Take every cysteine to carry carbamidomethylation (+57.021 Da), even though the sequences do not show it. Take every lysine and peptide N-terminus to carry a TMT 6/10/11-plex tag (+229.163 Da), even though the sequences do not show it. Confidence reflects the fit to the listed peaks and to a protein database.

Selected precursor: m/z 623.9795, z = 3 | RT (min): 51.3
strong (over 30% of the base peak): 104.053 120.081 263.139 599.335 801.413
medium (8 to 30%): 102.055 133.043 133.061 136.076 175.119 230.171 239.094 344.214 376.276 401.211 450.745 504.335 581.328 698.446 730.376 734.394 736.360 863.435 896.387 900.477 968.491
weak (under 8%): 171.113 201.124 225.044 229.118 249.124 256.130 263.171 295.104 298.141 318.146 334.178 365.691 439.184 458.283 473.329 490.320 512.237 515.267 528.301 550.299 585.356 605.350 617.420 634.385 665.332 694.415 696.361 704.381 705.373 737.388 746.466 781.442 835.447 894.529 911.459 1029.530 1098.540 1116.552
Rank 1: NPSAMAVESFTATAPF
Assignment confidence: near certain, 99%
PTMs: only the fixed ones
Calculated mass: 1868.9181 Da
Error: -0.8 ppm
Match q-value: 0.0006
Source protein: Transmembrane protein 43 (Tmem43, Q5XIP9)
Observed mass: 1868.917 Da
Cleavage: one end was not made by the enzyme
Order not fixed by the main ion series: P2-S3, F10-T13, P15-F16
Ions assigned: 102.055 [Imm-E], 104.053 [Imm-M], 120.081 [Imm-F], 171.113 [AV internal], 201.124 [VE-CO internal], 229.118 [VE internal], 230.171 [cleaved tag], 249.124 [FT internal], 256.130 [PSA internal], 263.139 [y2], 334.178 [y3], 344.214 [b1], 528.301 [b3], 581.328 [b4-H2O], 599.335 [b4], 730.376 [b5], 736.360 [y7-H2O], 801.413 [b6], 900.477 [b7], 1029.530 [b8], 1098.540 [b9-H2O], 1116.552 [b9]

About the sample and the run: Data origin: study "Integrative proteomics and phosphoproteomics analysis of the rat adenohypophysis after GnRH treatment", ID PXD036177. Organism(s): Rattus norvegicus. Sample details: material: adenohypophysis; multiplexed conditions: negative control and GnRH (gonadorelin) treated. Proteins were subjected to digestion with trypsin. Mass spectrometer Q Exactive HF, fragmentation HCD.